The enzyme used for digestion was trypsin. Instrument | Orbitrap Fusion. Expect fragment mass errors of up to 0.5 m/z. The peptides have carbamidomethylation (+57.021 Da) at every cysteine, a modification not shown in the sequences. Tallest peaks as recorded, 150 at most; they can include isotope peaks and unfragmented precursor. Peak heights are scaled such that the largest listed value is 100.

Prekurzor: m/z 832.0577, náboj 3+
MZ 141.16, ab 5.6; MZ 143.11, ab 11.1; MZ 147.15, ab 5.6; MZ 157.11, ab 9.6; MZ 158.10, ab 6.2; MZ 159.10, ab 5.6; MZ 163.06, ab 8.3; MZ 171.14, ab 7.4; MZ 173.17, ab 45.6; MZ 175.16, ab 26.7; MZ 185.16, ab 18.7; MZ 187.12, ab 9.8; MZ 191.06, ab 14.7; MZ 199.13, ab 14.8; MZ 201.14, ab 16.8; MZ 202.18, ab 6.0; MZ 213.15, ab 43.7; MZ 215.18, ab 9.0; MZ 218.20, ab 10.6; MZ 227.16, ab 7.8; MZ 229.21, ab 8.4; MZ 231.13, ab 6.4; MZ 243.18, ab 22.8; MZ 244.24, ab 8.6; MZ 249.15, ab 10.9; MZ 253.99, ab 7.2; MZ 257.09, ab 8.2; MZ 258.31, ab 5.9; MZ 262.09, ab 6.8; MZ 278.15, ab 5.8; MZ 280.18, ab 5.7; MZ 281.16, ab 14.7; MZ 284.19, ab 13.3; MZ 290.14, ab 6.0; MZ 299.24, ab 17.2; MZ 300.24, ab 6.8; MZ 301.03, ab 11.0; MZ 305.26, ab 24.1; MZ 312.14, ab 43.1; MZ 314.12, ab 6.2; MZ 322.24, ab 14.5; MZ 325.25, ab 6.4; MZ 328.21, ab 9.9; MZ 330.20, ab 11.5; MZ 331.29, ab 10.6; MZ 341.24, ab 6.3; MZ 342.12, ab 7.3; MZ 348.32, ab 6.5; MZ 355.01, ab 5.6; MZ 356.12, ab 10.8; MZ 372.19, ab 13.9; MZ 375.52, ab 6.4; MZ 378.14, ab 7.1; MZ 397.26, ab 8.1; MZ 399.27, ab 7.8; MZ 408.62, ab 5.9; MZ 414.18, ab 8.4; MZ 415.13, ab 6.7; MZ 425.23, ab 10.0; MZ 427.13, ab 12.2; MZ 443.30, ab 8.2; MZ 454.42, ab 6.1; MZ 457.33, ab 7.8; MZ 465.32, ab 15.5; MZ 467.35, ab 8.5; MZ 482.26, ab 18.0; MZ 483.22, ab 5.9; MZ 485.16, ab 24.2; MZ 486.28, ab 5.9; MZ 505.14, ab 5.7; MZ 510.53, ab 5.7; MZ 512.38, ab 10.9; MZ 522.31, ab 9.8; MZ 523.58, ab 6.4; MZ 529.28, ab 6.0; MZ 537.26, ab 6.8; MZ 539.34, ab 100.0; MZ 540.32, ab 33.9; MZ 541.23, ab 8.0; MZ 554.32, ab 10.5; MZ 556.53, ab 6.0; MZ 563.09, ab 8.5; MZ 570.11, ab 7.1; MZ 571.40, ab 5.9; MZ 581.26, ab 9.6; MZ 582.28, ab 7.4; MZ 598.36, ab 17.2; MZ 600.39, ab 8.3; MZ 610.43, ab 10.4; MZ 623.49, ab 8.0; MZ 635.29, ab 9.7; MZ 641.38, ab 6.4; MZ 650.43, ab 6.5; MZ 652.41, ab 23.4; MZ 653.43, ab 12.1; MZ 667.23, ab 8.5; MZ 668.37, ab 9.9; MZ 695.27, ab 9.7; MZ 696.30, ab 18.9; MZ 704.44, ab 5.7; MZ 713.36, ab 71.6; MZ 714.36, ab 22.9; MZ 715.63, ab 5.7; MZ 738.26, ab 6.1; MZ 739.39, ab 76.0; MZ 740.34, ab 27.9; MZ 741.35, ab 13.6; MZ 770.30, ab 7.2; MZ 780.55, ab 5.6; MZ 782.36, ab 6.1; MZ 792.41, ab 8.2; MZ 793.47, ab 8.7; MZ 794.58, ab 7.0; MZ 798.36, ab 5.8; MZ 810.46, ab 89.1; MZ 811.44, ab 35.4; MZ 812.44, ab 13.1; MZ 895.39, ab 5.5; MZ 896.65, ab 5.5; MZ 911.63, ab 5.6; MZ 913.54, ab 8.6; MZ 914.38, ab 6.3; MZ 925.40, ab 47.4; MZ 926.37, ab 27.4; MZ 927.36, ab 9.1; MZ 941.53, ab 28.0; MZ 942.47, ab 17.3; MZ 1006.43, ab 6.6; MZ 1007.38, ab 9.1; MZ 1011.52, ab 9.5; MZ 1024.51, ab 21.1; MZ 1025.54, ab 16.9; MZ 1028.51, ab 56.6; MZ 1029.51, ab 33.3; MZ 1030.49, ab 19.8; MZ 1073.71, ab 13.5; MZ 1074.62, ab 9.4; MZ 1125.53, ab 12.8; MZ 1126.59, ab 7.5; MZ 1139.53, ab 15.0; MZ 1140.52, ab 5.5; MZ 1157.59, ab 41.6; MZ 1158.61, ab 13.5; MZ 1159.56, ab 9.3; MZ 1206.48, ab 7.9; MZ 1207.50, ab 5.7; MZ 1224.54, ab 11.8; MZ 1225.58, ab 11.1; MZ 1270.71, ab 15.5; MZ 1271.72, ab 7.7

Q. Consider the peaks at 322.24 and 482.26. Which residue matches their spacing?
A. The two peaks differ by 160.02; this matches cysteine (C) with carbamidomethylation, residue mass 160.03.

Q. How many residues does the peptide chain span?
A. Number of residues: 23.

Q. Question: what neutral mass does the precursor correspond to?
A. (m/z − 1.00728) × 3 = 2493.151 Da.

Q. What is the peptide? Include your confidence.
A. SLPSNGELDPDVLESMASLGCFR
Match confidence: 0.99

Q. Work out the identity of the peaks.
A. 175.16 (y(1)); 322.24 (y(2)); 482.26 (y(3)); 539.34 (y(4)); 652.41 (y(5)); 739.39 (y(6)); 810.46 (y(7)); 941.53 (y(8)); 1028.51 (y(9)); 1157.59 (y(10)); 1270.71 (y(11)); 201.14 (b(2)); 913.54 (b(9)); 1125.53 (b(11)); 305.26 (y(2)-17); 522.31 (y(4)-17); 792.41 (y(7)-18); 793.47 (y(7)-17); 1011.52 (y(9)-17); 1139.53 (y(10)-18); 280.18 (b(3)-18); 668.37 (b(7)-17); 780.55 (b(8)-18); 173.17 (a(2)); 483.22 (y(3)+i); 540.32 (y(4)+i); 653.43 (y(5)+i); 740.34 (y(6)+i); 811.44 (y(7)+i); 914.38 (b(9)+i); 942.47 (y(8)+i); 1029.51 (y(9)+i); 1126.59 (b(11)+i); 1158.61 (y(10)+i); 1271.72 (y(11)+i)